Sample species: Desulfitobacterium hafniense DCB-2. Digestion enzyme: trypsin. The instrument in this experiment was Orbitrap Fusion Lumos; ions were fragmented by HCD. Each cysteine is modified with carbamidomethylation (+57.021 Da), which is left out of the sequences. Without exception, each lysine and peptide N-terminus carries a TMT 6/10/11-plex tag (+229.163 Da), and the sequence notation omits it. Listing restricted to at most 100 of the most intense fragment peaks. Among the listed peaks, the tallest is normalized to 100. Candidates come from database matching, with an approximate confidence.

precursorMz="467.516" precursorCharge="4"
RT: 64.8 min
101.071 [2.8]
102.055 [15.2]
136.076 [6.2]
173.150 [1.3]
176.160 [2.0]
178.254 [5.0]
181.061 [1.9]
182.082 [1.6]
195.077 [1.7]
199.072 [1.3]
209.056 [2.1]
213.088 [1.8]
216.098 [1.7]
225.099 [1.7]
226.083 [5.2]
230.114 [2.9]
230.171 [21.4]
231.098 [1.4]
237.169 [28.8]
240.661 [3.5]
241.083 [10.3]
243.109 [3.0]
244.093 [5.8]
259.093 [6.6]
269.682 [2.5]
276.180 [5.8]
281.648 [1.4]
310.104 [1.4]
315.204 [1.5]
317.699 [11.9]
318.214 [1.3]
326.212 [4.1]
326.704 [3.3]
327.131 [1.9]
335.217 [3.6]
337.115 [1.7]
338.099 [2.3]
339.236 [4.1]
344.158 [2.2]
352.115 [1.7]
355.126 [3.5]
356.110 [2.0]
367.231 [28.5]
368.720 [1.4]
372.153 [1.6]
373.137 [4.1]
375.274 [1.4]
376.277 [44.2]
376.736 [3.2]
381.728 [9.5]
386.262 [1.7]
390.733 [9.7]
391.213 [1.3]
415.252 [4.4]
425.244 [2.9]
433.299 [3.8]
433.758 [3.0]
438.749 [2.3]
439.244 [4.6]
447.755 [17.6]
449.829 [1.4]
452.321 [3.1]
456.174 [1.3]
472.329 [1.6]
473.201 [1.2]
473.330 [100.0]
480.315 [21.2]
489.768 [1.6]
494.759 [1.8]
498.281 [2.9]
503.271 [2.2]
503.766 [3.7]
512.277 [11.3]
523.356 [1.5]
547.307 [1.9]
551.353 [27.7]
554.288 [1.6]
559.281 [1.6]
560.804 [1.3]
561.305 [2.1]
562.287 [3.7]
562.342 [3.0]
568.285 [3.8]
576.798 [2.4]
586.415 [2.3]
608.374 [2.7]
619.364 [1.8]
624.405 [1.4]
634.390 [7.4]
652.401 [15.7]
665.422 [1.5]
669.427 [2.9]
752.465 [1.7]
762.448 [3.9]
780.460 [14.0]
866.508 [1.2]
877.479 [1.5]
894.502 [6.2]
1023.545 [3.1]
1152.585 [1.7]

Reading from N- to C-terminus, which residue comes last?
Lysine, symbol K.

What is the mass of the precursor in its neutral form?
Applying (m/z − 1.00728) × 4 yields 1866.035 Da.

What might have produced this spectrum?
HIATQNEEELPK (0.99)

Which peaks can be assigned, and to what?
473.330	y2
376.277	y1
237.169	y2 2+
367.231	b1
551.353	b3
230.171	cleaved tag
480.315	b2
447.755	b6 2+
652.401	b4
102.055	imm E
780.460	b5
317.699	b4-H2O 2+
512.277	b7 2+
241.083	internal-EE-H2O
390.733	b5 2+
381.728	b5-H2O 2+
634.390	b4-H2O
259.093	internal-EE
894.502	b6
244.093	internal-NE
276.180	b3 2+
226.083	internal-NE-H2O
439.244	b6-NH3 2+
373.137	internal-NEE
339.236	a1
762.448	b5-H2O
568.285	b8-NH3 2+
503.766	b7-NH3 2+
240.661	b2 2+
355.126	internal-NEE-H2O
326.704	b4 2+
1023.545	b7
452.321	a2
243.109	internal-QN
230.114	internal-TQ
101.071	imm Q
576.798	b8 2+
438.749	b6-H2O 2+
586.415	y3
344.158	internal-TQN
503.271	b7-H2O 2+
1152.585	b8
752.465	a5
216.098	internal-NE-CO
372.153	internal-QNE
877.479	b6-NH3
523.356	a3
231.098	internal-EE-CO
624.405	a4
473.201	internal-TQNE
866.508	a6

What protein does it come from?
SnoaL-like domain-containing protein (Dhaf_1132, B8FZW8), residues 13 to 24.

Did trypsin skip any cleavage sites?
Missed sites: 0.

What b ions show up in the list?
b1, b2, b3, b4, b5, b6, b7 and b8.